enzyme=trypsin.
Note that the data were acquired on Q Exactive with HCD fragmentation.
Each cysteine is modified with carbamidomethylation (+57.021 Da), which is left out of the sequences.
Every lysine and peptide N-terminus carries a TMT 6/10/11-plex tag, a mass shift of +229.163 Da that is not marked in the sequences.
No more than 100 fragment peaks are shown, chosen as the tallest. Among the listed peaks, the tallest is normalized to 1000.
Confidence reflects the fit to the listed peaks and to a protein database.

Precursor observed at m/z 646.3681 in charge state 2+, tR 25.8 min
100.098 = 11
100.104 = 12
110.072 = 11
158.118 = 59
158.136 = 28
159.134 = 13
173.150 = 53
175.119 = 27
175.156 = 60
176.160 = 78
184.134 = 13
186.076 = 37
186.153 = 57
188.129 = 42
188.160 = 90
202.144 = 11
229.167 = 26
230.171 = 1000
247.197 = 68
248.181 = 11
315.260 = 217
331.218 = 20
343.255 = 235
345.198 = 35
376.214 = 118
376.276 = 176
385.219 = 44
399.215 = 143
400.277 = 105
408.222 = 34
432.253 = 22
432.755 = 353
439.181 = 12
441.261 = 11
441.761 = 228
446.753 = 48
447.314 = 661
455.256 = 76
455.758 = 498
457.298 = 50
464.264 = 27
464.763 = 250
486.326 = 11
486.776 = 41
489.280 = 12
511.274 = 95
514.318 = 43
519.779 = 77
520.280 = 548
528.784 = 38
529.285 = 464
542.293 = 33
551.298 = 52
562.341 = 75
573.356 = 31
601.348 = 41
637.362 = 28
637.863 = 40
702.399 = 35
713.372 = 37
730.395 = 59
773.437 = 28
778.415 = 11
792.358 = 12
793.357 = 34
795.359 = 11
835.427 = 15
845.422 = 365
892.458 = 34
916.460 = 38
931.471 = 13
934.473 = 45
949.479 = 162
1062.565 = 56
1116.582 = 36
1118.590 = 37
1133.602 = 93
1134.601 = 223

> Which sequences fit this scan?
LGGGSEDAK [99%]

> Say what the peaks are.
376.276 is y1; 447.314 is y2; 562.341 is y3; 778.415 is y5; 892.458 is y7; 949.479 is y8; 343.255 is b1; 400.277 is b2; 457.298 is b3; 514.318 is b4; 601.348 is b5; 730.395 is b6; 845.422 is b7; 916.460 is b8; 931.471 is y8-H2O; 315.260 is a1; 486.326 is a4; 573.356 is a5; 702.399 is a6; 637.362 is precursor-H2O 2+; 230.171 is cleaved tag; 637.863 is precursor-H2O 2+ 13C

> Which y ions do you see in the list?
y1, y2, y3, y5, y7 and y8.

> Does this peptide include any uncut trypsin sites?
Count: 0.

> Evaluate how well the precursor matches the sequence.
The calculated value is m/z 646.3665, and the resulting error is +2.4 ppm.